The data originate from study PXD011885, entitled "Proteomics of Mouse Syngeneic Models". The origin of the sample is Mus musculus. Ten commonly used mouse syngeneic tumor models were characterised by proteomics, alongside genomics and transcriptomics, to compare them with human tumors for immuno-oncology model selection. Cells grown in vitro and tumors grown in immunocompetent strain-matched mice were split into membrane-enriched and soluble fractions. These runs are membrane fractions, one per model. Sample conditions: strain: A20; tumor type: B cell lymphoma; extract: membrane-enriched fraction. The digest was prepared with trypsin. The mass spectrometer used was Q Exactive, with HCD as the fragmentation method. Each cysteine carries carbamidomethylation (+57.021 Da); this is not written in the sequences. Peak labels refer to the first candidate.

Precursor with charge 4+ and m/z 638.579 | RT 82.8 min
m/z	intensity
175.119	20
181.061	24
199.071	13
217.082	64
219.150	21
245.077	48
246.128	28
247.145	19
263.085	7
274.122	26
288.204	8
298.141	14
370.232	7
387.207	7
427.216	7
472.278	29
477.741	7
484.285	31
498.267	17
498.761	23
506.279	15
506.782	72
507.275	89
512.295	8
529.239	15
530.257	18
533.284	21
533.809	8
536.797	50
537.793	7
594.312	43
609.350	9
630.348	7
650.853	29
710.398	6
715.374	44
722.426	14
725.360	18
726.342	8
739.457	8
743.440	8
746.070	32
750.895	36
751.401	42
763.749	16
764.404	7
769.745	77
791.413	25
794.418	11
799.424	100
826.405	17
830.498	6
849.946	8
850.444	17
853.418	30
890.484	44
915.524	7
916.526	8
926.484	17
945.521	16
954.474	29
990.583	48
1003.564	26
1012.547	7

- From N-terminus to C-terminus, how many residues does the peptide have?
  The peptide is 23 residues long.

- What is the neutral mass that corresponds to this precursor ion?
  That works out to 2550.287 Da: (m/z − 1.00728) × 4.

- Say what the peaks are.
  175.119	y1
217.082	a2
245.077	b2
298.141	internal PAE
370.232	y6(2+)
427.216	b8(2+)
472.278	y8(2+)
477.741	b9(2+)
512.295	y4-NH3
529.239	b5
533.284	y14(3+)
536.797	y9(2+)
594.312	y10(2+)
650.853	y11(2+)
715.374	y12(2+)
722.426	y6-NH3
725.360	b7
739.457	y6
746.070	y20(3+)
750.895	y13(2+)
751.401	y13(2+)+i
769.745	y21(3+)
799.424	y14(2+)
849.946	y15(2+)
850.444	y15(2+)+i
853.418	b8
954.474	b9

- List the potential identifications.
  DEAGRPVQTPAEIDEGFPLTRPR
Certainty: 0.99

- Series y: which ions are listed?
  y1, y6, y8, y9, y10, y11, y12, y13, y14, y15, y20 and y21.

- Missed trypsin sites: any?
  The peptide contains none.

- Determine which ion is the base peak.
  The annotation at m/z 799.424 is y14(2+), which stands for the last 14 residues (PAEIDEGFPLTRPR), charge 2+.

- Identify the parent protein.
  LOC72520 protein (LOC72520, Q811J2), residues 344 to 366.